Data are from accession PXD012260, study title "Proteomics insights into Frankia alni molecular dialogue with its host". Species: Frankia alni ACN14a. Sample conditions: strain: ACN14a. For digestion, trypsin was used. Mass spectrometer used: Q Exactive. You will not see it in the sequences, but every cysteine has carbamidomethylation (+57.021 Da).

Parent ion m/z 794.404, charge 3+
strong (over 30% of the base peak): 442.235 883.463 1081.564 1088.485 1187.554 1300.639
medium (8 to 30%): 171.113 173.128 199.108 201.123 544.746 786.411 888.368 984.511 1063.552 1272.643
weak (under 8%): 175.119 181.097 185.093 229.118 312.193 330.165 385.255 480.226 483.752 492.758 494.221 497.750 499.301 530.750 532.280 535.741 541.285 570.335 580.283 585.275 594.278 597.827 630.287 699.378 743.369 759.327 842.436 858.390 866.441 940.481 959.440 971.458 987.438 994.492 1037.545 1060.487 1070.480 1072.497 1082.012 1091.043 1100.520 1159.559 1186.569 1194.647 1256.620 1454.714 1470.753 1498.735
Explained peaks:
  1081.56 y10
  883.46 y8
  1300.64 b11
  1088.49 b9
  1187.55 b10
  442.24 y8²⁺
  173.13 a2
  544.75 b9²⁺
  1272.64 a11
  786.41 y7
  201.12 b2
  1063.55 y10-H2O
  199.11 int. PT
  171.11 int. PT-CO
  984.51 y9
  570.34 y5
  541.29 y10²⁺
  699.38 y6
  959.44 b8
  1091.04 y19²⁺
  385.26 y3
  1194.65 y11
  535.74 b9-H2O²⁺
  1159.56 a10
  594.28 b10²⁺
  1498.74 b13
  532.28 y10-H2O²⁺
  597.83 y11²⁺
  480.23 b8²⁺
  175.12 y1
  499.30 y4
  483.75 y9-H2O²⁺
  330.17 b3
  743.37 b6
  492.76 y9²⁺
  1070.48 b9-H2O
  181.10 int. PT-H2O
  585.28 b10-H2O²⁺
  229.12 int. VE
  185.09 int. PS
  866.44 y8-NH3
  312.19 int. LPT
  1060.49 a9
Putative peptide: TVEEQRSEEVLPTPSEANPIR, very strong, 99%
Modifications: none | Formula: C100H165N29O38 | Theoretical neutral mass: 2380.1870 Da | Matched intensity: 89% | Precursor neutral mass: 2380.190 Da